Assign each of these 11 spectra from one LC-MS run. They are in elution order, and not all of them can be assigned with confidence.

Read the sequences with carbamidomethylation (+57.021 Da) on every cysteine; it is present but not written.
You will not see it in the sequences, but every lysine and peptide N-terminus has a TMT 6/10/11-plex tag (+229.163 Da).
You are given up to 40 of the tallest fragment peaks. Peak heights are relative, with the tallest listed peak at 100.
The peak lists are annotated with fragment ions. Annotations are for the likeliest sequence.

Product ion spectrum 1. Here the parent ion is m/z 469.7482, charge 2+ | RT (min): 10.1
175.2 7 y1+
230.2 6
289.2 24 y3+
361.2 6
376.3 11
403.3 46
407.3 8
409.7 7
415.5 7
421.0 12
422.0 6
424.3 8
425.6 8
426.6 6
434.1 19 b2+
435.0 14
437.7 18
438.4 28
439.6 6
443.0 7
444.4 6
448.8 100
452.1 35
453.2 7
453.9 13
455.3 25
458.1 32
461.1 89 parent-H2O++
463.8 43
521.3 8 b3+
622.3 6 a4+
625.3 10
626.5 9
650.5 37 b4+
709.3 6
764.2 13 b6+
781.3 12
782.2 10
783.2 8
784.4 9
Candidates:
1. GFSEGGR | highly likely, 95%

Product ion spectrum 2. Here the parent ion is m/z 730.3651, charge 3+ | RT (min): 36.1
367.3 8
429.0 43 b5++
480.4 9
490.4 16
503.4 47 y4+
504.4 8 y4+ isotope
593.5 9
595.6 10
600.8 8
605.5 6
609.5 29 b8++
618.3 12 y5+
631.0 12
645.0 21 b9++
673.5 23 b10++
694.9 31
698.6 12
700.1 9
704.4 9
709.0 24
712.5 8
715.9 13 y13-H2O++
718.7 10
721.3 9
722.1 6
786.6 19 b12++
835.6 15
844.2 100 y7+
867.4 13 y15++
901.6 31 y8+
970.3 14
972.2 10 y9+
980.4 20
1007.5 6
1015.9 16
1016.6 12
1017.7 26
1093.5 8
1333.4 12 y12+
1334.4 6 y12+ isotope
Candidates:
1. LLREDSCNAGPEDIQSR | almost certain, 99%

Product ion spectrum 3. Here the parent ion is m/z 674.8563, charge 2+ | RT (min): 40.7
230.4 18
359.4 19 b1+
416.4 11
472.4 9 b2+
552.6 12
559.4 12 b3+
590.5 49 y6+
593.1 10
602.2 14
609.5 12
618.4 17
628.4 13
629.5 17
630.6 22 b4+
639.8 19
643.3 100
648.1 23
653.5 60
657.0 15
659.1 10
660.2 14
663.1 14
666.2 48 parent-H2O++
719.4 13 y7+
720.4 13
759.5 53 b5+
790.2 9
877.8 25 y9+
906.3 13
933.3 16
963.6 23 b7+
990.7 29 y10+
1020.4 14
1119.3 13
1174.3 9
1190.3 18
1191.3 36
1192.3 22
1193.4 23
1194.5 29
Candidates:
1. ELSAEFGPGGR | almost certain, 99%

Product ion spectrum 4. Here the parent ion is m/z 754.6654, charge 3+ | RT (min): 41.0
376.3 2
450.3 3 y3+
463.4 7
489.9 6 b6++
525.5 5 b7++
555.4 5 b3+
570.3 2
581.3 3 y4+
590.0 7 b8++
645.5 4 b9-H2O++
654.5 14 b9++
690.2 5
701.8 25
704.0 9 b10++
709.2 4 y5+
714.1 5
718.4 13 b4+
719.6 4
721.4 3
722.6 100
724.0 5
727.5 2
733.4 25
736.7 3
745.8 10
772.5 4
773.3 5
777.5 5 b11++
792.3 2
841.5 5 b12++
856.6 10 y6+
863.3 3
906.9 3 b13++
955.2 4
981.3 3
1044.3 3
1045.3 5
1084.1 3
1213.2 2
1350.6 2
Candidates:
1. TSHYPYAEEVM(+15.99)QMCDR | almost certain, 99%

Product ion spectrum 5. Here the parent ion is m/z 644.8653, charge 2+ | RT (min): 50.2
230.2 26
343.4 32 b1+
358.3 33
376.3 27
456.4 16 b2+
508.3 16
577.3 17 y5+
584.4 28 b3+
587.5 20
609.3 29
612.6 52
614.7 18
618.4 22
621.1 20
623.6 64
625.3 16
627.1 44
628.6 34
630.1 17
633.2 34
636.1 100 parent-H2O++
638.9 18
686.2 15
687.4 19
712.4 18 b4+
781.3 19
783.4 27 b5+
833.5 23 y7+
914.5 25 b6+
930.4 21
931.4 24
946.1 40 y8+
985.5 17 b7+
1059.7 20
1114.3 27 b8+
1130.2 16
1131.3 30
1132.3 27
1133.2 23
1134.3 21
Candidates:
1. LLQQAMAER | almost certain, 99%

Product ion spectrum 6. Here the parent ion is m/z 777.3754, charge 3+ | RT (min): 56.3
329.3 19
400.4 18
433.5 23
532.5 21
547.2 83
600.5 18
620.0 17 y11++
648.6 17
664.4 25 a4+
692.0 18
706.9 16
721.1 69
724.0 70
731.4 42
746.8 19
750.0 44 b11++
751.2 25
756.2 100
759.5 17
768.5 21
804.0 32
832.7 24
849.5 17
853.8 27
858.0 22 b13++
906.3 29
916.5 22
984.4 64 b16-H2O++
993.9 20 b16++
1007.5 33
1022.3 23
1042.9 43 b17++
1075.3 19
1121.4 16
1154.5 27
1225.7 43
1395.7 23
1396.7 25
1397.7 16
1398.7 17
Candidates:
1. IM(+15.99)DSSQNAYNEDTSALVAR | about even, 60%

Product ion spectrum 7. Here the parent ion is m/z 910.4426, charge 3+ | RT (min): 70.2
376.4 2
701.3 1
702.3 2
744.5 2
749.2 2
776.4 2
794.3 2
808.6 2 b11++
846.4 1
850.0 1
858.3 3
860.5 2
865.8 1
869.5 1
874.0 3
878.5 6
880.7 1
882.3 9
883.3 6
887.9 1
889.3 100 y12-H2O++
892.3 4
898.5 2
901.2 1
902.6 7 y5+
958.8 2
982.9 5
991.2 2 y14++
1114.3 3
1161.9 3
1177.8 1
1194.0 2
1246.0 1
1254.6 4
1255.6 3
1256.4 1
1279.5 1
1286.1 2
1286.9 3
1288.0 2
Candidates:
1. LMCDNAM(+15.99)TYNRPDTVYYK | highly likely, 85%

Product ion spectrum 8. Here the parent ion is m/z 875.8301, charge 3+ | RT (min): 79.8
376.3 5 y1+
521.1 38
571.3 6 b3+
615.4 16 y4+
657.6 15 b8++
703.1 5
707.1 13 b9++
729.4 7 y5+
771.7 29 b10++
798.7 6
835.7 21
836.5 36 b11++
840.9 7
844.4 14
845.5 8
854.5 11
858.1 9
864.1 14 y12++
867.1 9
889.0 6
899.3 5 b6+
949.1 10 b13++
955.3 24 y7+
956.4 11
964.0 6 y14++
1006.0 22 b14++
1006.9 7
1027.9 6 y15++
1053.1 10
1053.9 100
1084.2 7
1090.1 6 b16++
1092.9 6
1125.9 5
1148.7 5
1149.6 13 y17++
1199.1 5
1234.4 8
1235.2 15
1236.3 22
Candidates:
1. VLEQAEGKVEEPENPAAK | almost certain, 99%

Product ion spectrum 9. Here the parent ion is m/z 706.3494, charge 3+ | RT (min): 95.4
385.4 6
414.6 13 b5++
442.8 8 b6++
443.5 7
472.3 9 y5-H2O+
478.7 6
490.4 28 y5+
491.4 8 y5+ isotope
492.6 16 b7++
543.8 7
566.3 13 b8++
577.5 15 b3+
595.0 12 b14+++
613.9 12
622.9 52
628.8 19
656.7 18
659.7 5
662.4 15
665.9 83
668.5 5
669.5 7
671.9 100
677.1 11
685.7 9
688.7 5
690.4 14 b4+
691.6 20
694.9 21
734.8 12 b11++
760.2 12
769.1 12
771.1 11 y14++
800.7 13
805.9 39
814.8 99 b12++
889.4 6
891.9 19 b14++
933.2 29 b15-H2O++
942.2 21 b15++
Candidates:
1. AFELHGVFLHSCPGTES | almost certain, 99%

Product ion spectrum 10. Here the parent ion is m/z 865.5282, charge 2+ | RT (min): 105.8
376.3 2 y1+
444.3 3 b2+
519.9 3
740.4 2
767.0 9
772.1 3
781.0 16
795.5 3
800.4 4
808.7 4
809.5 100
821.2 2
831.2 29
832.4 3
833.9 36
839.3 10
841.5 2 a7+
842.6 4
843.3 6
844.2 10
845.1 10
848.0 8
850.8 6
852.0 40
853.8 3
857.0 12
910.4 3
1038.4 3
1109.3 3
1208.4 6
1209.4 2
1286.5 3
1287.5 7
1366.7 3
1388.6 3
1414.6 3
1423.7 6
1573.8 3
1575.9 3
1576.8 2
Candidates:
1. LTPAGISATEIAK | about even, 50%

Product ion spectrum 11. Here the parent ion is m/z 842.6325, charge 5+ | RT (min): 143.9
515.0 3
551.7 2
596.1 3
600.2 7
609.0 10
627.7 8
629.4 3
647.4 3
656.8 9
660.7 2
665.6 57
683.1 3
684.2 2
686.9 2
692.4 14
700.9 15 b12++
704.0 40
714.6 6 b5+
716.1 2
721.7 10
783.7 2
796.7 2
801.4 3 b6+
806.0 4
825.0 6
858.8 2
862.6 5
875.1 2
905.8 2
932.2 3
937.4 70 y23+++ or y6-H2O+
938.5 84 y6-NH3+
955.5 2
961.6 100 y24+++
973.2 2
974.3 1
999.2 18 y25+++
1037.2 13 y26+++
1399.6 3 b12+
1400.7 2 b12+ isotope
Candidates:
1. GINLSSGDQNLAPEIGMQEIALHSGEEPHAEEHLK | highly likely, 90%

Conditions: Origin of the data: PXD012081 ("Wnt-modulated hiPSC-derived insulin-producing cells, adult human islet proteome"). This sample is of Homo sapiens origin. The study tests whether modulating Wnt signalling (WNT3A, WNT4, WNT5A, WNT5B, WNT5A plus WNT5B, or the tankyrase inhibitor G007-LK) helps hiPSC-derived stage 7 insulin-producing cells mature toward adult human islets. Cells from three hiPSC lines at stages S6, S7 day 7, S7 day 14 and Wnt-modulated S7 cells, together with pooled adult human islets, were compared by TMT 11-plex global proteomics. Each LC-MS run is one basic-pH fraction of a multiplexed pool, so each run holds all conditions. Recorded for this sample: run type: fraction series; material: hiPSC-derived pancreatic endocrine cells and adult pancreatic islets (mixed in TMT pool); extract: basic pH reversed-phase peptide fraction. Digestion protease: trypsin. Acquisition details: instrument Orbitrap Fusion, fragmentation CID. The fragment scans are low resolution (about ±0.5 m/z).